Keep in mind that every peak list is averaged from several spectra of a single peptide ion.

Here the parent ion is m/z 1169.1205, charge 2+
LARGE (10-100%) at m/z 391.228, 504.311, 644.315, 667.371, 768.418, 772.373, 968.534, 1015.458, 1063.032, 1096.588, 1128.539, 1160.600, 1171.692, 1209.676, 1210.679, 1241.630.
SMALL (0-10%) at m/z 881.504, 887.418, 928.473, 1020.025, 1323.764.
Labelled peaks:
- 391.228: y3 +PFK
- 504.311: y4 +I
- 667.371: y5 +Y
- 768.418: y6 +T
- 881.504: y7 +L
- 968.534: y8 +S
- 1096.588: y9 +Q
- 1209.676: y10 +I
- 1063.032: y18²⁺
- 644.315: b6
- 772.373: b7 +Q
- 1015.458: b9 +NE
- 1128.539: b10 +I
- 1241.630: b11 +I
- 1160.600: p-NH3²⁺
- 1210.679: y10+i
Suggested sequence: VISSQEQNEIIQSLTYIPFK, 99%
Mods: none | Chemical formula: C106H169N25O34 | Order not shown by the fragments: V1-I2, S3-E6, N8-E9, P18-K20

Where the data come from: The sample was obtained from Zea mays. The experiment used CID for fragmentation.